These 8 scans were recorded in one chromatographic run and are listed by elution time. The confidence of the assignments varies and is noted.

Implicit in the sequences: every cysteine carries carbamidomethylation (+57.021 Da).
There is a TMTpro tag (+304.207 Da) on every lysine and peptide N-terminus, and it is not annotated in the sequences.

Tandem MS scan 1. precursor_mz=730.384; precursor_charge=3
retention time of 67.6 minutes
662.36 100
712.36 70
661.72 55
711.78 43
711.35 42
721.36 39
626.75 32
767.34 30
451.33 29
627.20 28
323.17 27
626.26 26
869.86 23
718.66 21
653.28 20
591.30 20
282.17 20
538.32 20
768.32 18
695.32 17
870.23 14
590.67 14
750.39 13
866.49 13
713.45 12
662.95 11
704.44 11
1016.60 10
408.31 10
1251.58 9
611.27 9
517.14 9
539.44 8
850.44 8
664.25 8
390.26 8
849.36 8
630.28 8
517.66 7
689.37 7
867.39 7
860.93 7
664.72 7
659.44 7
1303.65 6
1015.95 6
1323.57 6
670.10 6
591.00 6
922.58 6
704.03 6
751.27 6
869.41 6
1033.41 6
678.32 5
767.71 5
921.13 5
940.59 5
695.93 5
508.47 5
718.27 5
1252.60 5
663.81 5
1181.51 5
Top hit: VNGEEEAFAAVNDSK at M+1
Posterior probability: 90%
Competing matches: n/a
Mods: only the fixed ones | Intensity explained: 36%
Matched peaks:
662.36 100 (unknown)
712.36 70 (unknown)
661.72 55 (b10++)
711.78 43 (b11++)
711.35 42 (unknown)
721.36 39 (unknown)
626.75 32 (b9++)
767.34 30 (y4)
451.33 29 (y1)
627.20 28 (unknown)
323.17 27 (unknown)
626.26 26 (unknown)
869.86 23 (b14++)
718.66 21 (unknown)
653.28 20 (y3)
591.30 20 (unknown)
282.17 20 (unknown)
538.32 20 (y2)
768.32 18 (unknown)
695.32 17 (unknown)
870.23 14 (unknown)
590.67 14 (b8++)
750.39 13 (y4-NH3)
866.49 13 (y5)
713.45 12 (unknown)
662.95 11 (unknown)
704.44 11 (b4)
1016.60 10 (unknown)
408.31 10 (unknown)
1251.58 9 (b9)
611.27 9 (unknown)
517.14 9 (b7++)
539.44 8 (y2 iso1)
850.44 8 (unknown)
664.25 8 (unknown)
390.26 8 (unknown)
849.36 8 (y5-NH3)
630.28 8 (unknown)
517.66 7 (unknown)
689.37 7 (unknown)
867.39 7 (y5 iso1)
860.93 7 (unknown)
664.72 7 (unknown)
659.44 7 (unknown)
1303.65 6 (unknown)
1015.95 6 (unknown)
1323.57 6 (unknown)
670.10 6 (unknown)
591.00 6 (unknown)
922.58 6 (unknown)
704.03 6 (unknown)
751.27 6 (y4-NH3 iso1)
869.41 6 (unknown)
1033.41 6 (b7)
678.32 5 (y10++)
767.71 5 (unknown)
921.13 5 (unknown)
940.59 5 (unknown)
695.93 5 (unknown)
508.47 5 (unknown)
718.27 5 (unknown)
1252.60 5 (b9 iso1)
663.81 5 (unknown)
1181.51 5 (unknown)

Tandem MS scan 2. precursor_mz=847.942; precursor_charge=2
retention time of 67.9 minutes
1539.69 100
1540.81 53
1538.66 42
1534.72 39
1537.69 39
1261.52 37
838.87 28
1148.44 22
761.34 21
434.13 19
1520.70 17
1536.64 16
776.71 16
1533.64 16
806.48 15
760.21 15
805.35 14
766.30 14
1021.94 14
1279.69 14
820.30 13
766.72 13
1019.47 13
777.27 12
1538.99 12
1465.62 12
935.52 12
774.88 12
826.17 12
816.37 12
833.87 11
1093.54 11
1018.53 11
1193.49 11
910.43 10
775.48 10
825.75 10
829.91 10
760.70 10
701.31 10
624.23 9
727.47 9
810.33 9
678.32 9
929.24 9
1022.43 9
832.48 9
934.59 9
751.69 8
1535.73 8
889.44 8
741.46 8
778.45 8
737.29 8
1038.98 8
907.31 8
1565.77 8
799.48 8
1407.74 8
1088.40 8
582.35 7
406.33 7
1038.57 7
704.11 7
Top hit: EIEEETGWQ(deam)LR
Posterior probability: 30%
Competing matches: other 70%
Matched peaks:
1539.69 100 (unknown)
1540.81 53 (unknown)
1538.66 42 (unknown)
1534.72 39 (unknown)
1537.69 39 (unknown)
1261.52 37 (y10)
838.87 28 (p-H2O++)
1148.44 22 (y9)
761.34 21 (y6)
434.13 19 (b1)
1520.70 17 (b10)
1536.64 16 (unknown)
776.71 16 (unknown)
1533.64 16 (unknown)
806.48 15 (unknown)
760.21 15 (unknown)
805.35 14 (b4)
766.30 14 (unknown)
1021.94 14 (unknown)
1279.69 14 (unknown)
820.30 13 (unknown)
766.72 13 (unknown)
1019.47 13 (y8)
777.27 12 (a4)
1538.99 12 (unknown)
1465.62 12 (unknown)
935.52 12 (unknown)
774.88 12 (unknown)
826.17 12 (unknown)
816.37 12 (unknown)
833.87 11 (unknown)
1093.54 11 (unknown)
1018.53 11 (unknown)
1193.49 11 (unknown)
910.43 10 (unknown)
775.48 10 (unknown)
825.75 10 (unknown)
829.91 10 (unknown)
760.70 10 (unknown)
701.31 10 (unknown)
624.23 9 (unknown)
727.47 9 (unknown)
810.33 9 (unknown)
678.32 9 (unknown)
929.24 9 (unknown)
1022.43 9 (unknown)
832.48 9 (unknown)
934.59 9 (unknown)
751.69 8 (unknown)
1535.73 8 (unknown)
889.44 8 (unknown)
741.46 8 (unknown)
778.45 8 (unknown)
737.29 8 (unknown)
1038.98 8 (unknown)
907.31 8 (unknown)
1565.77 8 (unknown)
799.48 8 (unknown)
1407.74 8 (b9)
1088.40 8 (unknown)
582.35 7 (unknown)
406.33 7 (a1)
1038.57 7 (unknown)
704.11 7 (unknown)

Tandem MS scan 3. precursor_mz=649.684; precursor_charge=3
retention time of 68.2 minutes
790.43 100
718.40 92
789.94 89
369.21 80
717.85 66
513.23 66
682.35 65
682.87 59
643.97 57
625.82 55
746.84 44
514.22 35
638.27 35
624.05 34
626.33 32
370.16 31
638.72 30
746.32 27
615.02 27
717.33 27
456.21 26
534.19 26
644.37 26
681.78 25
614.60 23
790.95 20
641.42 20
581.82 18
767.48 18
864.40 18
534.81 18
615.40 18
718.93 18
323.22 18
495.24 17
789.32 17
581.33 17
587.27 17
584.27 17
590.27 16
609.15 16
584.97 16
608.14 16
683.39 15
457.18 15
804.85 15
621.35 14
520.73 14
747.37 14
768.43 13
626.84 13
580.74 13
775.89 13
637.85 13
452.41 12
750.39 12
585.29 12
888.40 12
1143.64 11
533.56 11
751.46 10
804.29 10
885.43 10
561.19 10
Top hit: DMPTTAGSLALAGSPPR at M+1
Posterior probability: 90%
Competing matches: n/a
Mods: only the fixed ones | Intensity explained: 25%
Matched peaks:
790.43 100 (unknown)
718.40 92 (unknown)
789.94 89 (unknown)
369.21 80 (y3)
717.85 66 (b12++)
513.23 66 (y5)
682.35 65 (b11++)
682.87 59 (unknown)
643.97 57 (unknown)
625.82 55 (b10++)
746.84 44 (unknown)
514.22 35 (unknown)
638.27 35 (unknown)
624.05 34 (unknown)
626.33 32 (unknown)
370.16 31 (unknown)
638.72 30 (unknown)
746.32 27 (unknown)
615.02 27 (unknown)
717.33 27 (unknown)
456.21 26 (y4)
534.19 26 (unknown)
644.37 26 (unknown)
681.78 25 (unknown)
614.60 23 (unknown)
790.95 20 (unknown)
641.42 20 (unknown)
581.82 18 (unknown)
767.48 18 (unknown)
864.40 18 (unknown)
534.81 18 (unknown)
615.40 18 (unknown)
718.93 18 (unknown)
323.22 18 (unknown)
495.24 17 (y5-H2O)
789.32 17 (b14++)
581.33 17 (unknown)
587.27 17 (unknown)
584.27 17 (y6)
590.27 16 (b9++ or y13-H2O++)
609.15 16 (unknown)
584.97 16 (unknown)
608.14 16 (unknown)
683.39 15 (unknown)
457.18 15 (unknown)
804.85 15 (unknown)
621.35 14 (unknown)
520.73 14 (unknown)
747.37 14 (unknown)
768.43 13 (unknown)
626.84 13 (unknown)
580.74 13 (unknown)
775.89 13 (unknown)
637.85 13 (unknown)
452.41 12 (unknown)
750.39 12 (unknown)
585.29 12 (unknown)
888.40 12 (unknown)
1143.64 11 (unknown)
533.56 11 (b8++)
751.46 10 (unknown)
804.29 10 (unknown)
885.43 10 (unknown)
561.19 10 (unknown)

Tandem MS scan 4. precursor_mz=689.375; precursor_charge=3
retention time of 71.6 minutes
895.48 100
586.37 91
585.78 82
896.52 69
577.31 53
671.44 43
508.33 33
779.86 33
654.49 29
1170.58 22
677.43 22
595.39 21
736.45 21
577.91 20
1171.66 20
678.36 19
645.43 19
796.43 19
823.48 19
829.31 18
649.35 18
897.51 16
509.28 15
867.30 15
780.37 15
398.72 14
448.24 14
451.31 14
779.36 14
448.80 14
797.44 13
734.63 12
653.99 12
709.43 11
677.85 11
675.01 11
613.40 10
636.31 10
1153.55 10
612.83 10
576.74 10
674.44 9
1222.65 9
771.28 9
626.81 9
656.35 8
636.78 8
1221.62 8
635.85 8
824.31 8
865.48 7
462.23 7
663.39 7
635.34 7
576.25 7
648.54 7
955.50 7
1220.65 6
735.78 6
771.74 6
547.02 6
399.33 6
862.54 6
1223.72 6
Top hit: NMVFVPSYNNSGK at M+1
Posterior probability: 99%
Competing matches: n/a
Mods: only the fixed ones | Intensity explained: 43%
Matched peaks:
895.48 100 (b5)
586.37 91 (unknown)
585.78 82 (y8++)
896.52 69 (b5 iso1)
577.31 53 (unknown)
671.44 43 (unknown)
508.33 33 (y2)
779.86 33 (b11++)
654.49 29 (unknown)
1170.58 22 (y8)
677.43 22 (unknown)
595.39 21 (y3)
736.45 21 (unknown)
577.91 20 (unknown)
1171.66 20 (y8 iso1)
678.36 19 (unknown)
645.43 19 (unknown)
796.43 19 (b4)
823.48 19 (y5)
829.31 18 (unknown)
649.35 18 (b3)
897.51 16 (unknown)
509.28 15 (y2 iso1)
867.30 15 (unknown)
780.37 15 (unknown)
398.72 14 (unknown)
448.24 14 (unknown)
451.31 14 (y1)
779.36 14 (unknown)
448.80 14 (unknown)
797.44 13 (unknown)
734.63 12 (unknown)
653.99 12 (unknown)
709.43 11 (y4)
677.85 11 (unknown)
675.01 11 (unknown)
613.40 10 (unknown)
636.31 10 (unknown)
1153.55 10 (y8-NH3)
612.83 10 (b8-H2O++)
576.74 10 (unknown)
674.44 9 (unknown)
1222.65 9 (unknown)
771.28 9 (unknown)
626.81 9 (unknown)
656.35 8 (unknown)
636.78 8 (unknown)
1221.62 8 (unknown)
635.85 8 (unknown)
824.31 8 (y5 iso1)
865.48 7 (unknown)
462.23 7 (unknown)
663.39 7 (unknown)
635.34 7 (y9++)
576.25 7 (unknown)
648.54 7 (unknown)
955.50 7 (unknown)
1220.65 6 (unknown)
735.78 6 (unknown)
771.74 6 (unknown)
547.02 6 (unknown)
399.33 6 (unknown)
862.54 6 (unknown)
1223.72 6 (unknown)

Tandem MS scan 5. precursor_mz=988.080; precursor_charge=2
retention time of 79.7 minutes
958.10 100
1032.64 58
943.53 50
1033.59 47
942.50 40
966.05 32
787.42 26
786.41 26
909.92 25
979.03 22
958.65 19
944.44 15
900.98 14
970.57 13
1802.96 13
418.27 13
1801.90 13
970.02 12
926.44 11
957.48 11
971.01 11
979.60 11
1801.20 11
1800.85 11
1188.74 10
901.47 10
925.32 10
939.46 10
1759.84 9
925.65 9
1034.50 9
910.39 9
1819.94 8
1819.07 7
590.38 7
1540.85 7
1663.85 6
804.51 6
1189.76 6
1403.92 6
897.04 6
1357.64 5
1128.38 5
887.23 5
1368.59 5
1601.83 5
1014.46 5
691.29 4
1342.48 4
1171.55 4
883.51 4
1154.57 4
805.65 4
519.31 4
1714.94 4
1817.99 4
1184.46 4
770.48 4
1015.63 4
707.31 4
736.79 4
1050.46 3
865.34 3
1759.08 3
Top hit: LTATLLDRPAMLGAAR at M+1
Posterior probability: 99%
Competing matches: n/a
Mods: only the fixed ones | Intensity explained: 28%
Matched peaks:
958.10 100 (unknown)
1032.64 58 (b7)
943.53 50 (unknown)
1033.59 47 (b7 iso1)
942.50 40 (y9)
966.05 32 (unknown)
787.42 26 (unknown)
786.41 26 (y8)
909.92 25 (unknown)
979.03 22 (unknown)
958.65 19 (unknown)
944.44 15 (unknown)
900.98 14 (unknown)
970.57 13 (unknown)
1802.96 13 (unknown)
418.27 13 (b1)
1801.90 13 (unknown)
970.02 12 (unknown)
926.44 11 (unknown)
957.48 11 (unknown)
971.01 11 (unknown)
979.60 11 (unknown)
1801.20 11 (unknown)
1800.85 11 (unknown)
1188.74 10 (b8)
901.47 10 (unknown)
925.32 10 (unknown)
939.46 10 (unknown)
1759.84 9 (unknown)
925.65 9 (unknown)
1034.50 9 (unknown)
910.39 9 (unknown)
1819.94 8 (unknown)
1819.07 7 (unknown)
590.38 7 (b3)
1540.85 7 (unknown)
1663.85 6 (unknown)
804.51 6 (b5)
1189.76 6 (b8 iso1)
1403.92 6 (unknown)
897.04 6 (unknown)
1357.64 5 (unknown)
1128.38 5 (unknown)
887.23 5 (unknown)
1368.59 5 (unknown)
1601.83 5 (unknown)
1014.46 5 (b7-H2O)
691.29 4 (b4)
1342.48 4 (unknown)
1171.55 4 (b8-NH3)
883.51 4 (unknown)
1154.57 4 (unknown)
805.65 4 (b5 iso1)
519.31 4 (b2)
1714.94 4 (unknown)
1817.99 4 (unknown)
1184.46 4 (unknown)
770.48 4 (unknown)
1015.63 4 (unknown)
707.31 4 (unknown)
736.79 4 (unknown)
1050.46 3 (unknown)
865.34 3 (unknown)
1759.08 3 (unknown)

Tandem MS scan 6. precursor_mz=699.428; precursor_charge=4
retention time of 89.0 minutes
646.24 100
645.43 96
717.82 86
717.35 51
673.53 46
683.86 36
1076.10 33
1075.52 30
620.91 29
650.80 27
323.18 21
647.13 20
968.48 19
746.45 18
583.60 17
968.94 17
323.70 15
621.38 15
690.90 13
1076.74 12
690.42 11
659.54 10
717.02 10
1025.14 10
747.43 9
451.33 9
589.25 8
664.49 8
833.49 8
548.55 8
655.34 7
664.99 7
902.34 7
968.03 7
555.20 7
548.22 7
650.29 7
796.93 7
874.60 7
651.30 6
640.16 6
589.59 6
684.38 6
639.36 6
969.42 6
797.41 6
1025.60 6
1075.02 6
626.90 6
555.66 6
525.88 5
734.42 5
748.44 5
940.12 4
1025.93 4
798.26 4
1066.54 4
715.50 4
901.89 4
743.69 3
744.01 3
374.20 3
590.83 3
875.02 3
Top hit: LKEQVDATVATLGITPPK at M+1
Posterior probability: 85%
Competing matches: other 15%
Mods: only the fixed ones | Intensity explained: 26%
Matched peaks:
646.24 100 (unknown)
645.43 96 (y3)
717.82 86 (unknown)
717.35 51 (unknown)
673.53 46 (unknown)
683.86 36 (unknown)
1076.10 33 (unknown)
1075.52 30 (b15++)
620.91 29 (unknown)
650.80 27 (y10++)
323.18 21 (y3++)
647.13 20 (unknown)
968.48 19 (b13++)
746.45 18 (y4)
583.60 17 (unknown)
968.94 17 (unknown)
323.70 15 (unknown)
621.38 15 (unknown)
690.90 13 (unknown)
1076.74 12 (unknown)
690.42 11 (unknown)
659.54 10 (unknown)
717.02 10 (unknown)
1025.14 10 (unknown)
747.43 9 (y4 iso1)
451.33 9 (y1)
589.25 8 (unknown)
664.49 8 (unknown)
833.49 8 (b2-NH3)
548.55 8 (y2)
655.34 7 (unknown)
664.99 7 (unknown)
902.34 7 (unknown)
968.03 7 (unknown)
555.20 7 (unknown)
548.22 7 (unknown)
650.29 7 (unknown)
796.93 7 (b9++)
874.60 7 (unknown)
651.30 6 (unknown)
640.16 6 (unknown)
589.59 6 (unknown)
684.38 6 (unknown)
639.36 6 (unknown)
969.42 6 (unknown)
797.41 6 (unknown)
1025.60 6 (unknown)
1075.02 6 (unknown)
626.90 6 (unknown)
555.66 6 (unknown)
525.88 5 (unknown)
734.42 5 (unknown)
748.44 5 (unknown)
940.12 4 (unknown)
1025.93 4 (unknown)
798.26 4 (unknown)
1066.54 4 (unknown)
715.50 4 (unknown)
901.89 4 (unknown)
743.69 3 (unknown)
744.01 3 (unknown)
374.20 3 (unknown)
590.83 3 (unknown)
875.02 3 (unknown)

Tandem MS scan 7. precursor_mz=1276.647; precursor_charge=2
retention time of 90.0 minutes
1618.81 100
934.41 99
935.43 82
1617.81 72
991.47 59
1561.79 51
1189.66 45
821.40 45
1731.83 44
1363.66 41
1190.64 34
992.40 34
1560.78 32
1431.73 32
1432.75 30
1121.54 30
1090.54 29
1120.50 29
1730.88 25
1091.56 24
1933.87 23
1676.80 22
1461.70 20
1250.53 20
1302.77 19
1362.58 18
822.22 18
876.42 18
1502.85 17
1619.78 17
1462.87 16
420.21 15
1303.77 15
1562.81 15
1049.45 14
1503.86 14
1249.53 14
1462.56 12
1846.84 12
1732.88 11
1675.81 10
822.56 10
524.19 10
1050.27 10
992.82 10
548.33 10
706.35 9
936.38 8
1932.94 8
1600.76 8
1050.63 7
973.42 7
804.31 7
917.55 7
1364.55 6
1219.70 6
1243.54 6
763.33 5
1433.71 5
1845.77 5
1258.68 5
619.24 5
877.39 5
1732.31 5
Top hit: DQASGLDVVLEADLPAEAYDR at M+1
Posterior probability: 99%
Competing matches: n/a
Mods: only the fixed ones | Intensity explained: 62%
Matched peaks:
1618.81 100 (unknown)
934.41 99 (y8)
935.43 82 (unknown)
1617.81 72 (b13)
991.47 59 (b7)
1561.79 51 (unknown)
1189.66 45 (b9)
821.40 45 (y7)
1731.83 44 (unknown)
1363.66 41 (unknown)
1190.64 34 (b9 iso1)
992.40 34 (b7 iso1)
1560.78 32 (y14)
1431.73 32 (b11)
1432.75 30 (b11 iso1)
1121.54 30 (unknown)
1090.54 29 (b8)
1120.50 29 (y10)
1730.88 25 (b14)
1091.56 24 (b8 iso1)
1933.87 23 (unknown)
1676.80 22 (unknown)
1461.70 20 (y13)
1250.53 20 (unknown)
1302.77 19 (b10)
1362.58 18 (y12)
822.22 18 (y7 iso1)
876.42 18 (b6)
1502.85 17 (b12)
1619.78 17 (unknown)
1462.87 16 (unknown)
420.21 15 (b1)
1303.77 15 (b10 iso1)
1562.81 15 (unknown)
1049.45 14 (y9)
1503.86 14 (b12 iso1)
1249.53 14 (y11)
1462.56 12 (y13 iso1)
1846.84 12 (unknown)
1732.88 11 (unknown)
1675.81 10 (y15)
822.56 10 (unknown)
524.19 10 (y4)
1050.27 10 (y9 iso1)
992.82 10 (unknown)
548.33 10 (b2)
706.35 9 (b4)
936.38 8 (unknown)
1932.94 8 (y18)
1600.76 8 (b13-NH3)
1050.63 7 (unknown)
973.42 7 (b7-H2O)
804.31 7 (y7-NH3)
917.55 7 (y8-NH3)
1364.55 6 (unknown)
1219.70 6 (unknown)
1243.54 6 (unknown)
763.33 5 (b5)
1433.71 5 (unknown)
1845.77 5 (y17)
1258.68 5 (unknown)
619.24 5 (b3)
877.39 5 (b6 iso1)
1732.31 5 (unknown)

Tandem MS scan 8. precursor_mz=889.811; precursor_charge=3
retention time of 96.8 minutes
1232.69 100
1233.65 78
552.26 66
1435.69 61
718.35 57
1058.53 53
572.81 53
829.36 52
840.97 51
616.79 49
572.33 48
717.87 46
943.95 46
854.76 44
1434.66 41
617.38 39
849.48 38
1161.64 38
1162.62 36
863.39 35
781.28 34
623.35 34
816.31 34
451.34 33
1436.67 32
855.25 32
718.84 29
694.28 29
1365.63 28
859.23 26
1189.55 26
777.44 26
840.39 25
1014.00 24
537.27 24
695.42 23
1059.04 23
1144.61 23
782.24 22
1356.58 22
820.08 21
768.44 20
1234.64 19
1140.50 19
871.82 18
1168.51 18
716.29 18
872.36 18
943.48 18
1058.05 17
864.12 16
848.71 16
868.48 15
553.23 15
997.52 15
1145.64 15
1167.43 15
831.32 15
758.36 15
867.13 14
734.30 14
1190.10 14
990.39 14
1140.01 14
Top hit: LTEEVLTAAPGLTDAVSAAYVDR at M+1
Posterior probability: 90%
Competing matches: n/a
Mods: only the fixed ones | Intensity explained: 35%
Matched peaks:
1232.69 100 (b9)
1233.65 78 (b9 iso1)
552.26 66 (y4)
1435.69 61 (unknown)
718.35 57 (y14++)
1058.53 53 (b19++)
572.81 53 (unknown)
829.36 52 (unknown)
840.97 51 (unknown)
616.79 49 (unknown)
572.33 48 (unknown)
717.87 46 (unknown)
943.95 46 (b16++)
854.76 44 (unknown)
1434.66 41 (y14)
617.38 39 (unknown)
849.48 38 (b14-H2O++)
1161.64 38 (b8)
1162.62 36 (unknown)
863.39 35 (unknown)
781.28 34 (y7)
623.35 34 (y5)
816.31 34 (unknown)
451.34 33 (unknown)
1436.67 32 (unknown)
855.25 32 (unknown)
718.84 29 (unknown)
694.28 29 (y6)
1365.63 28 (unknown)
859.23 26 (unknown)
1189.55 26 (unknown)
777.44 26 (b4)
840.39 25 (unknown)
1014.00 24 (unknown)
537.27 24 (unknown)
695.42 23 (unknown)
1059.04 23 (unknown)
1144.61 23 (unknown)
782.24 22 (y7 iso1)
1356.58 22 (unknown)
820.08 21 (unknown)
768.44 20 (unknown)
1234.64 19 (unknown)
1140.50 19 (unknown)
871.82 18 (unknown)
1168.51 18 (unknown)
716.29 18 (unknown)
872.36 18 (unknown)
943.48 18 (unknown)
1058.05 17 (unknown)
864.12 16 (unknown)
848.71 16 (unknown)
868.48 15 (unknown)
553.23 15 (y4 iso1)
997.52 15 (unknown)
1145.64 15 (unknown)
1167.43 15 (y11)
831.32 15 (unknown)
758.36 15 (unknown)
867.13 14 (unknown)
734.30 14 (unknown)
1190.10 14 (unknown)
990.39 14 (unknown)
1140.01 14 (unknown)

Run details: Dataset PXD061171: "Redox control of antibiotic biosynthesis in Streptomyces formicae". The sample analysed here came from Streptomyces formicae. Experimental condition: material: whole-cell biomass; medium: SFM agar; time: 5 days growth. Protease for the digest: trypsin. Run on Orbitrap Eclipse, fragmented with CID. Low-resolution MS/MS; allow 0.5 m/z on fragment masses.